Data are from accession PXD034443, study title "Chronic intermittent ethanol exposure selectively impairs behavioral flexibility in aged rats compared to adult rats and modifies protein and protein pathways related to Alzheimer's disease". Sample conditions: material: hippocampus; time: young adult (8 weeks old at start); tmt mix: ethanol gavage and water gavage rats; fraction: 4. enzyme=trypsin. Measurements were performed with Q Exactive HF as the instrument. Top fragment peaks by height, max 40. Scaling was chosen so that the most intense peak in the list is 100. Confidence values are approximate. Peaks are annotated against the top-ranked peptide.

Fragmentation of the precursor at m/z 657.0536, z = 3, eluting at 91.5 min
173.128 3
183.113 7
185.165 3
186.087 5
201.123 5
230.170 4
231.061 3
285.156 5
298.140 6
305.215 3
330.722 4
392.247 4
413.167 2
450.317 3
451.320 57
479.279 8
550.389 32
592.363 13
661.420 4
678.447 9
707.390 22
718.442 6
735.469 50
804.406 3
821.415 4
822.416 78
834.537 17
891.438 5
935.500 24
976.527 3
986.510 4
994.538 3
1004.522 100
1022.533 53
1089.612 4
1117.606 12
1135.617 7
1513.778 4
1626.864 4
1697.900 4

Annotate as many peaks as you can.
173.13 = internal-SL-28; 183.11 = internal-SL-18; 186.09 = internal-GQ; 201.12 = internal-SL; 231.06 = internal-DD; 285.16 = internal-VGQ; 305.22 = intact tag; 392.25 = b1; 451.32 = y1; 479.28 = b2; 550.39 = y2; 592.36 = b3; 661.42 = y3-17; 678.45 = y3; 707.39 = b4; 718.44 = y4-17; 735.47 = y4; 804.41 = b5-18; 822.42 = b5; 834.54 = y5; 935.50 = b6; 994.54 = a7; 1004.52 = b7-18; 1022.53 = b7; 1117.61 = b8-18; 1135.62 = b8

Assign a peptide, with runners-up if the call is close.
[+304.2071]-SSLDDLSIVGQVK[+304.2071]
Posterior probability: 99%
Also possible: none

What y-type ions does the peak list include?
y1, y2, y3, y4 and y5.